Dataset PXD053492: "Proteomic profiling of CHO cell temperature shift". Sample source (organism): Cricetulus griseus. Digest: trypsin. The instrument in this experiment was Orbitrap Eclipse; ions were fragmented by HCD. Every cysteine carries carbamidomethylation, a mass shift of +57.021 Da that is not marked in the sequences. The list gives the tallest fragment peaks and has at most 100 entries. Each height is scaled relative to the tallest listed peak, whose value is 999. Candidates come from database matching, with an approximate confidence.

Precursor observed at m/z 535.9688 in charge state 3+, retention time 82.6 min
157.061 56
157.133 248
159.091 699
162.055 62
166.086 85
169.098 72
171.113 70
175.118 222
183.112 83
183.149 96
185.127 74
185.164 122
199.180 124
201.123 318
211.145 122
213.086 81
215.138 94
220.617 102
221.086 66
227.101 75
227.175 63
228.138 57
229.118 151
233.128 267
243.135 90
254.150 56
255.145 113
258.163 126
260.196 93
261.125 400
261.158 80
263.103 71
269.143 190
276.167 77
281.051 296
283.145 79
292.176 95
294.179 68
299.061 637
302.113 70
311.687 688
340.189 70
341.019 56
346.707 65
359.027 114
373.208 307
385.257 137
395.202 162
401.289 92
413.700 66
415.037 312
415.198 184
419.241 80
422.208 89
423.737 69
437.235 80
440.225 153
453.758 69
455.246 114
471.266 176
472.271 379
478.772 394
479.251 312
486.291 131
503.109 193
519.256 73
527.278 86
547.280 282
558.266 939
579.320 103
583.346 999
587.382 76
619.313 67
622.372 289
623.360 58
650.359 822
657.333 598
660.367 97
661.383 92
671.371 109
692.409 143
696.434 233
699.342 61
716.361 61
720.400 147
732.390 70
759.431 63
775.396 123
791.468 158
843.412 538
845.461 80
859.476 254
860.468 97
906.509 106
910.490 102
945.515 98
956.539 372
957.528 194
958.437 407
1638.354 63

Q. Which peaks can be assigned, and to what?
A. 169.098 (b2), 220.617 (b4^2), 269.143 (b5^2), 292.176 (y5^2), 340.189 (internal PLE), 422.208 (b4-H2O), 440.225 (b4), 478.772 (y8^2), 486.291 (y4), 583.346 (y5), 650.359 (b6), 696.434 (y6), 759.431 (y13-NH3^2), 910.490 (b8), 956.539 (y8)

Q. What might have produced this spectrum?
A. APRDPIPYLPPLEK
Chance of being right: 98%

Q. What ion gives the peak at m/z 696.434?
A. m/z 696.434: y6, the last 6 residues (LPPLEK), charge 1+.

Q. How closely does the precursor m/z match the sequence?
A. The theoretical m/z is 535.9715, which gives an error of -5.0 ppm.

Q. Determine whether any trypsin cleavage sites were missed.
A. 1 in total, after R3.